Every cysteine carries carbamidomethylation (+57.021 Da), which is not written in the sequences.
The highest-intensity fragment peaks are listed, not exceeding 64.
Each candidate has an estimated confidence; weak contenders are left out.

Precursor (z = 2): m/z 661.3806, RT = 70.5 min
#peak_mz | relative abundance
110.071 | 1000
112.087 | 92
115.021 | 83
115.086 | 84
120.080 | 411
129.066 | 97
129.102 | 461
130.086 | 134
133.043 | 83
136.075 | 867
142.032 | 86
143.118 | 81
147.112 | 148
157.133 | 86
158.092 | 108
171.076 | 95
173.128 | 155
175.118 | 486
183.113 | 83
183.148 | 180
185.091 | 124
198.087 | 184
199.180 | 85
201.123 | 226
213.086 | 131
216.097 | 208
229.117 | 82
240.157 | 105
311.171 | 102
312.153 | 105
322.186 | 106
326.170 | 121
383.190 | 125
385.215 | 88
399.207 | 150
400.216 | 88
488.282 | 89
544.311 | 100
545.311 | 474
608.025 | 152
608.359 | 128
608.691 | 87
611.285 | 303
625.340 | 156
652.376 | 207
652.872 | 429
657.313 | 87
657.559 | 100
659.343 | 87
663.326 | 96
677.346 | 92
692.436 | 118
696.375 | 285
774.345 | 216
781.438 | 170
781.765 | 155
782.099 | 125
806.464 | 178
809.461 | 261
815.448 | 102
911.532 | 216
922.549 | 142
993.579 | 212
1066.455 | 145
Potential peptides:
1) QSIALLAHLAER: 0.99
PTMs: none; Chemical formula: C58H100N18O17; Matched intensity: 37%; Species: Homo sapiens; Stretches of unproven order: Q1-S2, L9-E11
Ion assignments: 110.071 Imm-H, 112.087 Imm-R-17, 158.092 y1-17, 175.118 y1, 198.087 b2-18, 216.097 b2, 311.171 b3-18, 312.153 b3-17, 322.186 int LAH, 383.190 b4-17, 400.216 b4, 488.282 y4, 625.340 y5, 652.376 prec-18(2+), 652.872 prec-17(2+), 696.375 y6, 809.461 y7, 922.549 y8, 993.579 y9

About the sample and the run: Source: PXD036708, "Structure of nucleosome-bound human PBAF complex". The sample comes from Homo sapiens. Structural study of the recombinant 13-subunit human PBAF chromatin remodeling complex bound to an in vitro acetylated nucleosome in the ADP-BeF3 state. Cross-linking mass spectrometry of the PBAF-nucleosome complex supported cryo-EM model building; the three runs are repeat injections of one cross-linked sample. Proteolysis: trypsin. Setup: Q Exactive, HCD.